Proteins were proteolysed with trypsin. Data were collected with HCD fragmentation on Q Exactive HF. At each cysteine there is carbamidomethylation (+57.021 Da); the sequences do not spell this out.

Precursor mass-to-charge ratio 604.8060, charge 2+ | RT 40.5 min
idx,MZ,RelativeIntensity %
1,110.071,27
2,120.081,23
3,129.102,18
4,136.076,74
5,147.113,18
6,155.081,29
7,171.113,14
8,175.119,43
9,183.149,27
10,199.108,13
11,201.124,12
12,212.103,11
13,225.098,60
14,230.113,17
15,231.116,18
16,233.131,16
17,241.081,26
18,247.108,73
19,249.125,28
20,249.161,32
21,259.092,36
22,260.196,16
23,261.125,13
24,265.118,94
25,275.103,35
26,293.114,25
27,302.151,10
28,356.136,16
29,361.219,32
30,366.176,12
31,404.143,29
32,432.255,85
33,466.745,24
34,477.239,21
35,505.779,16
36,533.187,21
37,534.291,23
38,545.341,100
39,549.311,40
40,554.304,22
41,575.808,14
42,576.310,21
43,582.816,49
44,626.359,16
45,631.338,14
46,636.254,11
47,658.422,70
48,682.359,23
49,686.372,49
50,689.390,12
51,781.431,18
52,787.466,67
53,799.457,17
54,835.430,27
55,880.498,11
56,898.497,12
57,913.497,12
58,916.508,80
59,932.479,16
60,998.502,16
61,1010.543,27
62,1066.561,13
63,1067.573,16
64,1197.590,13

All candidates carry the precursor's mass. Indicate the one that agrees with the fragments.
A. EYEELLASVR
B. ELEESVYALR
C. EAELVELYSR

It is A, EYEELLASVR. The number of matched b and y ions is 8 for A, 1 for B and 1 for C.

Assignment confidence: 0.90
Explained peaks: 136.076 is immonium Y, 175.119 is y1, 241.081 is int EE-H2O, 259.092 is int EE, 265.118 is a2, 275.103 is b2-H2O, 293.114 is b2, 361.219 is y3, 404.143 is b3-H2O, 432.255 is y4, 533.187 is b4-H2O, 545.341 is y5, 658.422 is y6, 787.466 is y7, 898.497 is y8-H2O, 916.508 is y8
Further peaks fit a co-eluting peptide: SHMPYMDAVVHEIQR (3+), giving 225.098 is b2, 356.136 is b3, 682.359 is y5, 781.431 is y6, 880.498 is y7, 1066.561 is y9